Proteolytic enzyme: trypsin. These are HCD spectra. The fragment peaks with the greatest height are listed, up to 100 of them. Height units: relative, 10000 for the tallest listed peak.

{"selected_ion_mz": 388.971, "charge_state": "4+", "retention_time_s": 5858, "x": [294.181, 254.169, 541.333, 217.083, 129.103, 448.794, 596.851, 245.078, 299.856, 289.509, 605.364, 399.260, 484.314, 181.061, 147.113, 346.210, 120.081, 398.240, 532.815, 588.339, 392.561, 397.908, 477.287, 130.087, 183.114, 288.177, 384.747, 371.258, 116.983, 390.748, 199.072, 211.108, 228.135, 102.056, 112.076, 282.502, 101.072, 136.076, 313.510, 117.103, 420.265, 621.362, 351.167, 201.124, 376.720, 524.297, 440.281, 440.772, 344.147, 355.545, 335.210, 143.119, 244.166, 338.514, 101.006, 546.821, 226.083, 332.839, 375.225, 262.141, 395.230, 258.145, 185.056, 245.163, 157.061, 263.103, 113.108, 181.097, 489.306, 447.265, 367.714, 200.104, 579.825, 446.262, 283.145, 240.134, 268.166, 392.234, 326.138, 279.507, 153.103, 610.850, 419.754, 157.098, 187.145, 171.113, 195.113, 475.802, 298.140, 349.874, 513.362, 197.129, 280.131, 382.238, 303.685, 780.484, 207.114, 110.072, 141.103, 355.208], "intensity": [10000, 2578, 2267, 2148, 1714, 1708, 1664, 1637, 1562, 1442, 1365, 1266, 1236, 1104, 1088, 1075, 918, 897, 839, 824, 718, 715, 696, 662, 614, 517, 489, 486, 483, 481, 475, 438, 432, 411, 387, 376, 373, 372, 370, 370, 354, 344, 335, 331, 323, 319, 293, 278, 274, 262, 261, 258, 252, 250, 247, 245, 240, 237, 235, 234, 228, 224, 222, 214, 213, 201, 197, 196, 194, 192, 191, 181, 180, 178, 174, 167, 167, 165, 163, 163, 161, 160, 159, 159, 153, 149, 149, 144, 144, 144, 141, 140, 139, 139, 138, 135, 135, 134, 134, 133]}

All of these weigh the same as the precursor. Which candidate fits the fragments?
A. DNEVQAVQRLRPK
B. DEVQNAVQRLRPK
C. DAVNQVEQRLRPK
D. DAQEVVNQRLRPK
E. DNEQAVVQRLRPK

DEVQNAVQRLRPK (B). Ion matches (b and y): 5 for A, 9 for B, 3 for C, 3 for D and 4 for E.

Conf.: confident
Assigned peaks: Q immonium 101.072; E immonium 102.056; y1-H2O 129.103; y1-NH3 130.087; y1 147.113; a2 217.083; y2 244.166; b2 245.078; b3-H2O 326.138; b3 344.147; y6-NH3^2+ 390.748; y6^2+ 399.260; y7-NH3^2+ 440.281; y7^2+ 448.794; y8-NH3^2+ 475.802; y8^2+ 484.314; y9^2+ 541.333; y10-NH3^2+ 596.851; y10^2+ 605.364; y6-NH3 780.484